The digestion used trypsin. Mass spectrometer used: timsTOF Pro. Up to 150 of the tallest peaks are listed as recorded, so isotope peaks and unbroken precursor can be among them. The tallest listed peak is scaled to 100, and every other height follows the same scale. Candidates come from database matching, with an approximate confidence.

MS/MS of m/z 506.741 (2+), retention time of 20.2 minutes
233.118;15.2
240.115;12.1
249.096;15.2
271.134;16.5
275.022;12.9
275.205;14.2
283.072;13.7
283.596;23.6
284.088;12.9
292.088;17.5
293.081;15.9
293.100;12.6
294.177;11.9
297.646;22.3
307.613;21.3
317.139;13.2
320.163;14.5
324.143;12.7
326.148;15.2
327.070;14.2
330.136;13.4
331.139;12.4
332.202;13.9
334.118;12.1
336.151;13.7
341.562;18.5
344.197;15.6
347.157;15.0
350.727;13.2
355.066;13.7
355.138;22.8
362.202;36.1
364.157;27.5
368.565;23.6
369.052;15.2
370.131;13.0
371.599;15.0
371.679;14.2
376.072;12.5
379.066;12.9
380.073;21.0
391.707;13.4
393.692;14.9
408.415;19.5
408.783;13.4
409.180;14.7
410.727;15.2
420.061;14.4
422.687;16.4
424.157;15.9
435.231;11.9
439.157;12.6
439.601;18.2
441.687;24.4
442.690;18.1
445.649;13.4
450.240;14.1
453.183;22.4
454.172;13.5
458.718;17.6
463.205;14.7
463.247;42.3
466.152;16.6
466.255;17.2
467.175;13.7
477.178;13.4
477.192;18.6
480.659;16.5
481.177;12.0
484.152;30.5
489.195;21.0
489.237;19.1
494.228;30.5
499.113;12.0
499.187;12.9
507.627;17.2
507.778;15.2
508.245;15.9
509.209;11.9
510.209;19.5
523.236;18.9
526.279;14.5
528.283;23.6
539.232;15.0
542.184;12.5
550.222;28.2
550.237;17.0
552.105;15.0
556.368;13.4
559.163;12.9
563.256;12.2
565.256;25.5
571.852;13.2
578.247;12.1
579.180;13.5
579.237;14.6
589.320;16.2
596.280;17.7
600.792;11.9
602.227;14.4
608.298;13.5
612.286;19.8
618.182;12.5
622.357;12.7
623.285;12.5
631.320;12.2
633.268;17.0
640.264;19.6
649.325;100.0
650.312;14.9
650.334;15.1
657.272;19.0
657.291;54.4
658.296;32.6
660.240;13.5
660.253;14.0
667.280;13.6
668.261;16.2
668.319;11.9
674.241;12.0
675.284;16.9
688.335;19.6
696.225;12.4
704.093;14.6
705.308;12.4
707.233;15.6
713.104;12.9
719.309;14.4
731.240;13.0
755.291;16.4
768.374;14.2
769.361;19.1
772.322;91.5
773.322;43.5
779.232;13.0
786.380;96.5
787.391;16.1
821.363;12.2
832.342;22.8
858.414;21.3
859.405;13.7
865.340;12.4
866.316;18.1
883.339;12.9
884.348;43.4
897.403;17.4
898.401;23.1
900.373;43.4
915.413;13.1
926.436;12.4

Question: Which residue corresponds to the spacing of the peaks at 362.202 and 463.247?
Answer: The gap comes to 101.045. The residue that fits is threonine (T), residue mass 101.048.

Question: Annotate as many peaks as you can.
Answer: 362.202 -> y3 +NTK, 463.247 -> y4 +T, 649.325 -> y5 +W, 786.380 -> y6 +H, 393.692 -> y6(2+), 915.413 -> y7 +E, 364.157 -> b3 +PEH, 550.237 -> b4 +W, 326.148 -> b5(2+) +T, 344.197 -> y3-H2O, 631.320 -> y5-H2O, 768.374 -> y6-H2O, 769.361 -> y6-NH3, 897.403 -> y7-H2O, 898.401 -> y7-NH3, 633.268 -> b5-H2O, 317.139 -> b5-H2O(2+), 453.183 -> internal-EHW, 539.232 -> internal-HWTN, 650.334 -> y5 isotope

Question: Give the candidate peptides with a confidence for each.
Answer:
  PEHWTNTK | fairly confident